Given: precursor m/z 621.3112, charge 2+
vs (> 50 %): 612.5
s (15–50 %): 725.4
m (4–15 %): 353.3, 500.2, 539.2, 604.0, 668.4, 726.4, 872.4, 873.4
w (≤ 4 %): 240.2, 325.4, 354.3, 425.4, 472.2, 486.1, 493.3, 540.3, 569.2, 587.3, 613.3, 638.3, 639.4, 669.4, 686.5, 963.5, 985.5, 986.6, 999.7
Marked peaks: 353.3 is b(3)-17, 354.3 is b(3)-17+i, 493.3 is y(8)(2+), 500.2 is b(4)-17, 539.2 is y(4), 540.3 is y(4)+i, 587.3 is b(5)-17, 612.5 is precursor-18(2+), 638.3 is y(5), 639.4 is y(5)+i, 725.4 is y(6), 726.4 is y(6)+i, 872.4 is y(7), 873.4 is y(7)+i, 985.5 is y(8), 986.6 is y(8)+i
Shortlist:
1) QQIFSVNYDK	0.99
Modifications: none | Elemental formula: C56H84N14O18 | Calculated monoisotopic mass: 1240.6088 Da | Precursor error: -0.8 ppm | Bonds covered: 5 of 9 | Measured neutral mass: 1240.608 Da

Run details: Organisms in this study: Bathymodiolus thermophilus and Bathymodiolus azoricus. Sample details: material: gill tissue. The protease used was trypsin. The fragment scans are low resolution (about ±0.5 m/z).